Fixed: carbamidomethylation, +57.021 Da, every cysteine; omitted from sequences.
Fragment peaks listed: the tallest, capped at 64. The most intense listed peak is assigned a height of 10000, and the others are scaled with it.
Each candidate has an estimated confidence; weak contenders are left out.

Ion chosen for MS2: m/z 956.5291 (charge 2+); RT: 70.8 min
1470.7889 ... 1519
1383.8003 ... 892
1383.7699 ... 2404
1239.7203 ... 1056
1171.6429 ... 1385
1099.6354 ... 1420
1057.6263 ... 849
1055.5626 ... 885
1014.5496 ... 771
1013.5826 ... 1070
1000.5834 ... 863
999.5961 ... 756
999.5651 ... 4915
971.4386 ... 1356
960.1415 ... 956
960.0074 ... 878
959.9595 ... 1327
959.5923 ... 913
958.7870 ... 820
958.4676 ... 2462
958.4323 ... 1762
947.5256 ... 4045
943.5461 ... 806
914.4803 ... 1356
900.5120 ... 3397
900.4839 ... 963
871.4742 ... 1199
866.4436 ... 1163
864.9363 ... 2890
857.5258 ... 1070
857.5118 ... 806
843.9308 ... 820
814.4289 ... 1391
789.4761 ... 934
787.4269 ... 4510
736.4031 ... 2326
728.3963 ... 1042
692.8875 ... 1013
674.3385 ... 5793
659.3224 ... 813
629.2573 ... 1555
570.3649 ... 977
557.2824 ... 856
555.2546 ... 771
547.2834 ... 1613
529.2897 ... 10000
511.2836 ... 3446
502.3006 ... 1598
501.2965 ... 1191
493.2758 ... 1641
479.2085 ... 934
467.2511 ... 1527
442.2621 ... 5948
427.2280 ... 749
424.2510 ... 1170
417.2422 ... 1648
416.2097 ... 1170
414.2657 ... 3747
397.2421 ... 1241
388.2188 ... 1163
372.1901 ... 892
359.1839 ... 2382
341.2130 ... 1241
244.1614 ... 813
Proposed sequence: LGTGLSPTSVVLLQELER
Probability: 50%
Other contenders: LGTGISPTSVVLLQELER (prob. 50%)
Measured neutral mass: 1911.044 Da
Matched peaks, taking the likeliest candidate:
417.24	y3
674.34	y5
787.43	y6
900.51	y7
999.60	y8
1383.77	y12
1470.79	y13
871.47	y16^2
442.26	b5
529.29	b6
814.43	b9
424.25	b5-H2O
511.28	b6-H2O
244.16	a3
414.27	a5
501.30	a6
947.53	precursor-H2O^2

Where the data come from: Digested with trypsin. Acquisition instrument: timsTOF Pro.